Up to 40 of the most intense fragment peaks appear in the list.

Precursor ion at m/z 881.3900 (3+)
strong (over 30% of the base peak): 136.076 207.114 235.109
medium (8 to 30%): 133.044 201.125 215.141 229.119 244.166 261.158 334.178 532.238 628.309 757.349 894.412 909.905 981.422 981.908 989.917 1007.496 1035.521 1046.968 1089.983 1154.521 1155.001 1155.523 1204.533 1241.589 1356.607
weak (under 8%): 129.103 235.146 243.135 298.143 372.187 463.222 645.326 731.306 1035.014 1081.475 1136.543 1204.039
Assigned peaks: b2 = 235.109 | a2 = 207.114 | Y immonium = 136.076 | b3 = 334.178 | int. VE = 229.119 | y19 2+ = 1155.001 | y7 = 894.412 | int. SI = 201.125 | y5 = 628.309 | y16-H2O 2+ = 981.422 | y10 = 1241.589 | y6 = 757.349 | y17 2+ = 1046.968 | b5-H2O = 532.238 | y16-NH3 2+ = 981.908 | y8 = 1007.496 | C(cam) immonium = 133.044 | y2 = 261.158 | y20 2+ = 1204.533 | b4 = 463.222 | y18-H2O 2+ = 1081.475 | y3-H2O = 372.187 | y1-H2O = 129.103 | y9-H2O = 1136.543 | b6-H2O = 645.326
Interpretation: AYVESIC(cam)SN(deam)NFDSFLHETHENK (confidence 0.40); alternatively AYVESIC(cam)SNN(deam)FDSFLHETHENK (confidence 0.35); alternatively AYVESIC(cam)SNNFDSFLHETHENK as its M+1 isotope (confidence 0.25)
Taxon: Homo sapiens
Neutral mass: 2641.148 Da

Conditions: Derived from Homo sapiens. Digest: trypsin. Ions fragmented via HCD.